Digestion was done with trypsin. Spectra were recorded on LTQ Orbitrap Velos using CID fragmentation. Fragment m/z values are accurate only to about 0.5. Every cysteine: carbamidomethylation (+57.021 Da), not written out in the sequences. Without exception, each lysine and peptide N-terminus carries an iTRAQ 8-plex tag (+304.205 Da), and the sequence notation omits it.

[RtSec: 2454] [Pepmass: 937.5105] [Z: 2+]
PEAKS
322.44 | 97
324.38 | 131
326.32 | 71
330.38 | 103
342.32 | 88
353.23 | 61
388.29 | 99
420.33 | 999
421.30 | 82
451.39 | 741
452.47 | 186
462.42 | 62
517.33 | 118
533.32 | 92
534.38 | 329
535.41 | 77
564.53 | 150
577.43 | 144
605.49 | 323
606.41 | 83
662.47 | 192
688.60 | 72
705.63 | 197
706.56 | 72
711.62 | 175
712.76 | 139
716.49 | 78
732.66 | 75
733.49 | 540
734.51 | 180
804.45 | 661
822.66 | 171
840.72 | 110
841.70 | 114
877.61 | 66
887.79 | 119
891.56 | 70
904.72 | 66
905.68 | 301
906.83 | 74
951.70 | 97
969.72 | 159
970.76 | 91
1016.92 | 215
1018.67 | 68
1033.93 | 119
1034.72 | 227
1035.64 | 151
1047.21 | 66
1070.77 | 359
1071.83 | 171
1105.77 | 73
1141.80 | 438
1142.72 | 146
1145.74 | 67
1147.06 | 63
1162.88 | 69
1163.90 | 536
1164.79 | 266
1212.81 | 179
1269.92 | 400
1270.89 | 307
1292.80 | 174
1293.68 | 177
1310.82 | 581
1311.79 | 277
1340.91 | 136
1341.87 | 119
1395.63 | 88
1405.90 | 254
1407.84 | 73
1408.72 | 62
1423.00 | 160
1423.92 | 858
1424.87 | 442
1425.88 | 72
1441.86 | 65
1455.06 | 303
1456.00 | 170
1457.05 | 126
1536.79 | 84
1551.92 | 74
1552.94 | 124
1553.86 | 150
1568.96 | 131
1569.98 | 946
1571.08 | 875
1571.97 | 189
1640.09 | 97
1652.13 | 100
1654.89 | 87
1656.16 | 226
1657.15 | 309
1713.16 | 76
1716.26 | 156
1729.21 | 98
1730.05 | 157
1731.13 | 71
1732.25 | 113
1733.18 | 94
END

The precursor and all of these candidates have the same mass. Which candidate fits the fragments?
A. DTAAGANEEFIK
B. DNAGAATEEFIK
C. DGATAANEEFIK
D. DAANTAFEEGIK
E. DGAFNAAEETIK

Choice B (DNAGAATEEFIK). Matched b and y fragment ions: 14 for A, 22 for B, 13 for C, 6 for D and 8 for E.

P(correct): 0.99
Assigned peaks: b1 (420.33); b1+i (421.30); y1 (451.39); y1+i (452.47); b2-NH3 (517.33); b2 (534.38); b2+i (535.41); y2 (564.53); a3 (577.43); b3 (605.49); b3+i (606.41); b4 (662.47); a5 (705.63); y3 (711.62); b5-NH3 (716.49); b5 (733.49); b5+i (734.51); b6 (804.45); y4-H2O (822.66); y4 (840.72); a7 (877.61); b7 (905.68); b7+i (906.83); y5-H2O (951.70); y5 (969.72); y5+i (970.76); b8 (1034.72); b8+i (1035.64); y6 (1070.77); y6+i (1071.83); y7 (1141.80); y7+i (1142.72); b9-H2O (1145.74); b9 (1163.90); b9+i (1164.79); y8 (1212.81); y9 (1269.92); y9+i (1270.89); b10-H2O (1292.80); b10-NH3 (1293.68); b10 (1310.82); b10+i (1311.79); y10 (1340.91); y10+i (1341.87); b11-H2O (1405.90); b11 (1423.92); b11+i (1424.87); y11 (1455.06); y11+i (1456.00)